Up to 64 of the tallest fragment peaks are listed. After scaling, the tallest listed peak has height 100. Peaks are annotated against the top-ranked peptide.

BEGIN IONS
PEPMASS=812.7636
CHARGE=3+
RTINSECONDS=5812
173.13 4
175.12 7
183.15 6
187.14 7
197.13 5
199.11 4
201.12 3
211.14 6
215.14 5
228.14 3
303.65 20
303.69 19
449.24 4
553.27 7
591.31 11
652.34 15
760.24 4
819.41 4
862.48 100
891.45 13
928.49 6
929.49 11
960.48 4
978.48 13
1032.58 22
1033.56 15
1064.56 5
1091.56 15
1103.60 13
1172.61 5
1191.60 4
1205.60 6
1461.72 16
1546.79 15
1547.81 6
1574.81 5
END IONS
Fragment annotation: y8 at 862.48, y10 at 1032.58, b13 at 1461.72, y6 at 652.34, b9 at 1091.56, b7 at 891.45, y11 at 1103.60, b8 at 978.48, y1 at 175.12, a2 at 187.14, y5 at 553.27, int. IP at 211.14, b10 at 1205.60, int. IP-CO at 183.15, b14 at 1574.81, b2-H2O at 197.13, b2 at 215.14, b8-H2O at 960.48, int. SL at 201.12
Peptide matches:
1. TIYRDLESLNQAGIPIVSYAGR (99%)
Molecular formula: C108H174N30O34
Calculated monoisotopic mass: 2435.2809 Da
Explained intensity: 66%
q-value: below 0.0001
From protein: YafY family transcriptional regulator (IGS65_000350, A0AAX1K2P7)
Residues: 34-55
Taxon: Streptococcus mutans
Precursor neutral mass: 2435.269 Da

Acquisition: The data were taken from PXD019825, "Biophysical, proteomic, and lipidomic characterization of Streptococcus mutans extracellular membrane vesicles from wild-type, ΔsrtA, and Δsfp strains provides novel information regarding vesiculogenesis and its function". The sample was obtained from Streptococcus mutans serotype C. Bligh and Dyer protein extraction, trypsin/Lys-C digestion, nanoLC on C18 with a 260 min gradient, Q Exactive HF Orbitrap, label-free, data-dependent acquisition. Sample conditions: material: cytoplasmic membrane; medium: Terleckyj defined medium; genotype: wild type. Protein cleavage by trypsin. The experiment used Q Exactive HF as its mass spectrometer.